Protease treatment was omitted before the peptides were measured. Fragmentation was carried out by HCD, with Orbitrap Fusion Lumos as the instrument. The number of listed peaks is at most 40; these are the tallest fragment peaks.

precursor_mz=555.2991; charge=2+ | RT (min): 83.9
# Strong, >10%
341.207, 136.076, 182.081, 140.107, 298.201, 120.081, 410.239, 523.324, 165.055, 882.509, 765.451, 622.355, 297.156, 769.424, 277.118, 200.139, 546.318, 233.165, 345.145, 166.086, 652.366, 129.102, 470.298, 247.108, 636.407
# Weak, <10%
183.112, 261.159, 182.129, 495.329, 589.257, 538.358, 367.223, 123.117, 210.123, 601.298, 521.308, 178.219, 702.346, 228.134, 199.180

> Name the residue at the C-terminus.
Y, tyrosine.

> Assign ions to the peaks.
  182.081 y(1) +Y
  345.145 y(2) +Y
  410.239 b(4)
  523.324 b(5) +I
  636.407 b(6) +I
  765.451 b(7) +E
  495.329 a(5)
  297.156 internal-PAQ
  652.366 internal-PAQIIE
  136.076 Y immonium

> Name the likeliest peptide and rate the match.
LPAQIIEYY
Match confidence: firm
Alternatives: none